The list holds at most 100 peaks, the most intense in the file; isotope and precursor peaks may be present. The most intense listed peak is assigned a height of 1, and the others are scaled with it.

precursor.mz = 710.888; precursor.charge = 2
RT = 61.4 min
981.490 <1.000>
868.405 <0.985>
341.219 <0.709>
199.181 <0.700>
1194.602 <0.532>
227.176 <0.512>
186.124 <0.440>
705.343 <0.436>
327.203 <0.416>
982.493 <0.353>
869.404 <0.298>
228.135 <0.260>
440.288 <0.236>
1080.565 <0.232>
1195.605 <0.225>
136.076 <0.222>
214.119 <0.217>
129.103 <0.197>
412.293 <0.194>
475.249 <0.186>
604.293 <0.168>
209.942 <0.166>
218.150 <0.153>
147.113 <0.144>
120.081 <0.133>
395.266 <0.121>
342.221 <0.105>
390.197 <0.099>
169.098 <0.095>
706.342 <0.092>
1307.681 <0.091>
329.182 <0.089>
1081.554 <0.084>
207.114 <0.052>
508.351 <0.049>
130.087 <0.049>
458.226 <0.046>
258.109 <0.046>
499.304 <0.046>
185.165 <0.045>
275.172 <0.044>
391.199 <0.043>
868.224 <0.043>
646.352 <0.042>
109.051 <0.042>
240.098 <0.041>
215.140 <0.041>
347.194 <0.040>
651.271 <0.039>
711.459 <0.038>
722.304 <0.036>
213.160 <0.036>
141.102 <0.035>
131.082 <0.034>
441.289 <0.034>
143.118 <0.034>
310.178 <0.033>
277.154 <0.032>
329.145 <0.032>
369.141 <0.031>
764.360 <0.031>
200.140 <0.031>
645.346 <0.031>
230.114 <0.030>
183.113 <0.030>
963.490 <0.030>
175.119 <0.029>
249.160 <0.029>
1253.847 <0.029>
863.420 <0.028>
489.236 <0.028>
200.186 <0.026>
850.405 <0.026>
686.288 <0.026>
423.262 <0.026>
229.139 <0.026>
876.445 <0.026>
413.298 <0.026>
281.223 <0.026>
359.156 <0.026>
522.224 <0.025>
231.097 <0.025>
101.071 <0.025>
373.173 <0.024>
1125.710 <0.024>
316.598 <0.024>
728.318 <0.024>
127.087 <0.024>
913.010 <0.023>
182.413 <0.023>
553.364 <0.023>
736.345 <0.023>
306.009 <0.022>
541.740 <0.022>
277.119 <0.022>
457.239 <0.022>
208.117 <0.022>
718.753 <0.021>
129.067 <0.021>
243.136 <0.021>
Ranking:
1. ILNVLYTEQEAK - 99%
PTMs: none
Theoretical neutral mass: 1419.7609 Da
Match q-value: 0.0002
Source protein: Iron-sulfur protein (CD630_14680, Q18BY8)
Neutral mass: 1419.761 Da
Stretches of unproven order: none
Fragment matches:
y1	147.11
y2	218.15
y3	347.19
y4	475.25
y5	604.29
y6	705.34
y7	868.41
y8	981.49
y9	1080.57
y10	1194.60
y11	1307.68
b2	227.18
b3	341.22
b4	440.29
b5	553.36
y1-H2O	129.10
y1-NH3	130.09
y2-H2O	200.14
y3-H2O	329.18
y4-H2O	457.24
y4-NH3	458.23
y8-H2O	963.49
y11-H2O++	645.35
b4-NH3	423.26
a2	199.18
a4	412.29
int(VL-CO)	185.17
int(NV-CO)	186.12
int(VL)	213.16
int(NV)	214.12
int(LN)	228.14
int(EQ-CO)	230.11
int(TE)	231.10
int(EQ-H2O)	240.10
int(LY-CO)	249.16
int(EQ)	258.11
int(LY)	277.15
int(LNV)	327.20
int(QEA)	329.15
int(TEQ)	359.16
int(YTEQ)	522.22
Imm-Q	101.07
Imm-Y	136.08
a2 13C	200.19
int(LN) 13C	229.14
b3 13C	342.22
a4 13C	413.30
b4 13C	441.29
y6 13C	706.34
y7 13C	869.40
y8 13C	982.49
y10 13C	1195.61

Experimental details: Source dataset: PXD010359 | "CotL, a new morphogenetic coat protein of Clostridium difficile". Species of origin: Clostridioides difficile 630. The sample: strain: 630; material: spores; extract: total spore proteins, urea 8 M. Enzyme: trypsin. The spectra come from Q Exactive HF, and fragmentation was by HCD.